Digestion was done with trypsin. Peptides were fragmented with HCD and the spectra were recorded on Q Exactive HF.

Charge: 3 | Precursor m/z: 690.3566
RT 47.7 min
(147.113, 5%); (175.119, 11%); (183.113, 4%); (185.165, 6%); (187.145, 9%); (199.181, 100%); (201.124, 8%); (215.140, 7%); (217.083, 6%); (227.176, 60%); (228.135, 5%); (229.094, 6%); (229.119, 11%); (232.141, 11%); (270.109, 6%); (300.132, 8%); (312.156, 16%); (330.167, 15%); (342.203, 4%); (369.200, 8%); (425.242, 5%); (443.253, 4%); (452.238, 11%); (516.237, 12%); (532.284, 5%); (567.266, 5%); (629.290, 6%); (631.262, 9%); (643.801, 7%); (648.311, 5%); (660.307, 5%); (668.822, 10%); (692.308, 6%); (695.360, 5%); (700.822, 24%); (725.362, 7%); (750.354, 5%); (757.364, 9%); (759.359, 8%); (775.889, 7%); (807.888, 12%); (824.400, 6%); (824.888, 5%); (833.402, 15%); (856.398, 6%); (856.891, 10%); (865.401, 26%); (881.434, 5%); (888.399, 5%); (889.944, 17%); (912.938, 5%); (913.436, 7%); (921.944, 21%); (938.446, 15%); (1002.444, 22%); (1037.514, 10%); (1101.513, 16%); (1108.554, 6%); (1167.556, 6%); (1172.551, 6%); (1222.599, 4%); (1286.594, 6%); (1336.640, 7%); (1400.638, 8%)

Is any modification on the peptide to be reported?
No reportable modification.

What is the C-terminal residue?
The residue is arginine (R).

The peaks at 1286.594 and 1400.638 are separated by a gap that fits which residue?
Subtraction gives 114.044, which matches the residue mass of asparagine (N) (114.043).

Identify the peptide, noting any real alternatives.
* LLIDTINNTVNDKDMHGR: 99%

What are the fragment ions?
175.119,y1
232.141,y2
369.200,y3
1172.551,y10
1286.594,y11
643.801,y11^2+
1400.638,y12
700.822,y12^2+
757.364,y13^2+
807.888,y14^2+
865.401,y15^2+
921.944,y16^2+
227.176,b2
692.308,y12-17^2+
856.398,y15-18^2+
856.891,y15-17^2+
912.938,y16-18^2+
913.436,y16-17^2+
199.181,a2
183.113,internal TV-18
187.145,internal TI-28
201.124,internal TV
215.140,internal TI
217.083,internal DT
228.135,internal IN
229.094,internal NN
229.119,internal ID
312.156,internal IDT-18
330.167,internal IDT
342.203,internal LID
443.253,internal LIDT

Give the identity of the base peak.
The m/z 199.181 peak is a2, meaning the first 2 residues (LL), charge 1+, minus CO.

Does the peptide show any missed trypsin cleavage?
The enzyme failed to cut after K13, giving a count of 1.

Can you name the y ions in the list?
y1, y2, y3, y10, y11, y12, y13, y14, y15 and y16.

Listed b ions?
b2.